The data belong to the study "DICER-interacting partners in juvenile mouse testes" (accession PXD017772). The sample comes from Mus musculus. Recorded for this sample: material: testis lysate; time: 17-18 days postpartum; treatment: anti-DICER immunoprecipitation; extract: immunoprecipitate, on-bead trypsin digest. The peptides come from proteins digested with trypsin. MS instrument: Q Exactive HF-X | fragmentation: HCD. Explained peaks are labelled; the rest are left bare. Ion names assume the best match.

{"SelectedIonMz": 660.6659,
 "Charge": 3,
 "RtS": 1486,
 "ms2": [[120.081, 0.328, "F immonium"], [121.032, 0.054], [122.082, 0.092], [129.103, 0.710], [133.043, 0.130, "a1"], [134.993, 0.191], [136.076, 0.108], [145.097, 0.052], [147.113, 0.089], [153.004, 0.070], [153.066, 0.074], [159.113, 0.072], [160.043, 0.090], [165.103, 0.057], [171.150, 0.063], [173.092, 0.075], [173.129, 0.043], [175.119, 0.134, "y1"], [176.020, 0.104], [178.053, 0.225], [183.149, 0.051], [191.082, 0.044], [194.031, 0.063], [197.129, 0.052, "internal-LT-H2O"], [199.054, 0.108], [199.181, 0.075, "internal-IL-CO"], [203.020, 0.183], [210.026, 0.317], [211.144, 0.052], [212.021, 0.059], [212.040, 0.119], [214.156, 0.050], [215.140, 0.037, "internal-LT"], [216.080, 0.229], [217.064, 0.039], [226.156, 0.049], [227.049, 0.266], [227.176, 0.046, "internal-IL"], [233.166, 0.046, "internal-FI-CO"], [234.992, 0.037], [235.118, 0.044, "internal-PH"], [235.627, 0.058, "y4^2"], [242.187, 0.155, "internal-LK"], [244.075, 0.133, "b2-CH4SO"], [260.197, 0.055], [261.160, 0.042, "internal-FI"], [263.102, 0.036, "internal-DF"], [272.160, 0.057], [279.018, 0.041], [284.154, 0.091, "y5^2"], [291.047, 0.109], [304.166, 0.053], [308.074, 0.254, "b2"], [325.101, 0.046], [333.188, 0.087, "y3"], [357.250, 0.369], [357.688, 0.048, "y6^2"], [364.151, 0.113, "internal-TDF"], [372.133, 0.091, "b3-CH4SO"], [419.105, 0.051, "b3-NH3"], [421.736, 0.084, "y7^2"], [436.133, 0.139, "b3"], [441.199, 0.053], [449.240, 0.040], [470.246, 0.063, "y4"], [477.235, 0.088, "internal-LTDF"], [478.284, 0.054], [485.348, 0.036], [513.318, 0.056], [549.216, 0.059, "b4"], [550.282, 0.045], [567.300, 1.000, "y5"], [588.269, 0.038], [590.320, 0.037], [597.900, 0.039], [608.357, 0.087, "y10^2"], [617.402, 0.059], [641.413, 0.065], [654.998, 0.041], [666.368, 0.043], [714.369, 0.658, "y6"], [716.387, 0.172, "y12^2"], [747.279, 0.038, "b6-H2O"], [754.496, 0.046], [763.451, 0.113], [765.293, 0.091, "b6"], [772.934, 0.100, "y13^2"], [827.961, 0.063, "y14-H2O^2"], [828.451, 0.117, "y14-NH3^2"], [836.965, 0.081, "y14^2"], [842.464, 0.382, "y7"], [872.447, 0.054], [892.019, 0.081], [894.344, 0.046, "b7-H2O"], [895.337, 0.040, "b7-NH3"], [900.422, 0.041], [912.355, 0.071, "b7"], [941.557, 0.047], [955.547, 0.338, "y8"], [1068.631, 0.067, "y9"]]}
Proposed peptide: C(+57.02)M(+15.99)QLTDFILKFPHSAR 99%
Mods: carbamidomethylation on C1 and oxidation on M2
Chemical formula: C88H138N24O24S2
Error: +0.1 ppm
Explained intensity: 51%
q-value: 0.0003
Neutral mass: 1978.976 Da